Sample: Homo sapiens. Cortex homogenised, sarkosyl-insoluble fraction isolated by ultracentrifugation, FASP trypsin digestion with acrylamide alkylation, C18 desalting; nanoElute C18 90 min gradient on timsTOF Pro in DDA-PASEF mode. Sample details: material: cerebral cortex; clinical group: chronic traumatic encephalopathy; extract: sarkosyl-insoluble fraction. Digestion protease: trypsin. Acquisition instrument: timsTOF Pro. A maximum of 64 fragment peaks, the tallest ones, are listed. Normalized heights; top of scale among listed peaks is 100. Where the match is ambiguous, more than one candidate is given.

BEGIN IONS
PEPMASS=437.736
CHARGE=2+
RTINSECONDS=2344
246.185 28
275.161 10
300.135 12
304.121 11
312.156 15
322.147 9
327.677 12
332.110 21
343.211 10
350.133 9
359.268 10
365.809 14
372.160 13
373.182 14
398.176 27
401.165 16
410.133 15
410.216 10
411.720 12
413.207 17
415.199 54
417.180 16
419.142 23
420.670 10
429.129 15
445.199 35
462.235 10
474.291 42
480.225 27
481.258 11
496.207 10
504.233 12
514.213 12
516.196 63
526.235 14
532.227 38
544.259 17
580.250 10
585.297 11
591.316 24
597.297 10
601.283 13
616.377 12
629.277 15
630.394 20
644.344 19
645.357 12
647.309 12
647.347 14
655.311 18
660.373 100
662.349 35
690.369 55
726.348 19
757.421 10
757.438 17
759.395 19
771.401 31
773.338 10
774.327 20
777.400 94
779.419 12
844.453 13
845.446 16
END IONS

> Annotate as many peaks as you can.
ion	m/z
y(2)+	246.185
y(3)+	359.268
y(4)+	474.291
y(6)+	690.369
y(7)+	777.400
b(4)+	401.165
b(5)+	516.196
b(6)+	629.277
y(7)-H2O+	759.395
a(6)+	601.283
internal-SED	332.110
internal-SSED	419.142

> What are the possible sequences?
1. PSSEDLVK, probability 0.90

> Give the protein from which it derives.
Dynamin-like GTPase OPA1, mitochondrial (OPA1, O60313), residues 157 to 164.

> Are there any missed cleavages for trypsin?
The peptide contains none.

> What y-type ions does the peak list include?
y2, y3, y4, y6 and y7.

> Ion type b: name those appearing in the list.
b4, b5 and b6.